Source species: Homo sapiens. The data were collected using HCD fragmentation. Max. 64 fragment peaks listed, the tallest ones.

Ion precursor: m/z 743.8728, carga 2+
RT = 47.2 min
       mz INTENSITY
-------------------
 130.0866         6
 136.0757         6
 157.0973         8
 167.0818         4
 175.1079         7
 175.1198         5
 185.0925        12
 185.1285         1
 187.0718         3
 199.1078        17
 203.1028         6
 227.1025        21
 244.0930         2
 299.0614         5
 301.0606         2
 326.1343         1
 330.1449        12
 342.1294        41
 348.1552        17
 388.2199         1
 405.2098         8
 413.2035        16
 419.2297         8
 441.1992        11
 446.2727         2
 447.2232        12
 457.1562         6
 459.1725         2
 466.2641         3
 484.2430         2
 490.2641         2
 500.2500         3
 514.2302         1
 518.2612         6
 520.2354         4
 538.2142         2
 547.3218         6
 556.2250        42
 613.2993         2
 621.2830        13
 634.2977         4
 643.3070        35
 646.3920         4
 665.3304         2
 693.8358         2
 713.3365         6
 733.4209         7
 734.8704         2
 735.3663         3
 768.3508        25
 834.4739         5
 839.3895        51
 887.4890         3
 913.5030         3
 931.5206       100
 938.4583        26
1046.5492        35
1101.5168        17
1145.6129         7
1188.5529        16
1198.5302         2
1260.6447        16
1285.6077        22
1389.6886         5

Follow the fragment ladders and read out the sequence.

The precursor's neutral mass is 1485.731 Da, given m/z 743.8728 and charge 2+.

y-ion ladder, read starting at the C-terminus, from H2O plus a proton (19.018):
y1 175.1198: +156.1020 = R
y? 446.2727: +271.1529 = a gap of unknown composition
y? 547.3218: +101.0491 = T
y? 646.3920: +99.0702 = V
y? 733.4209: +87.0289 = S
y? 834.4739: +101.0530 = T
y? 931.5206: +97.0467 = P
y? 1046.5492: +115.0286 = D
y? 1145.6129: +99.0637 = V
y? 1260.6447: +115.0318 = D
y? 1389.6886: +129.0439 = E
Final y -> MH+: 97.05 = P

b series (read from the N-terminus; start 1.007, a proton):
b2 227.1025: +226.0952 = a gap consistent with E + P
b3 342.1294: +115.0269 = D
b4 441.1992: +99.0698 = V
b5 556.2250: +115.0258 = D

Putting the steps together: PEDVDPTSVT{271.1529}R. This is not a full sequence.

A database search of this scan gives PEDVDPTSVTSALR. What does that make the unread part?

271.1529 Da is SAL, whose residues add up to 271.153.
The whole peptide comes to 1485.731 Da, against 1485.731 measured.

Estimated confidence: near certain
Peak identities: y1 175.1198, y4 446.2727, y5 547.3218, y6 646.3920, y7 733.4209, y8 834.4739, y9 931.5206, y9^2+ 466.2641, y10 1046.5492, y11 1145.6129, y12 1260.6447, y13 1389.6886, b2 227.1025, b3 342.1294, b4 441.1992, b5 556.2250, y9-H2O 913.5030, b5-H2O 538.2142, a2 199.1078, a4 413.2035, p-H2O^2+ 734.8704, p-NH3^2+ 735.3663, int(AL) 185.1285, int(EDVD) 459.1725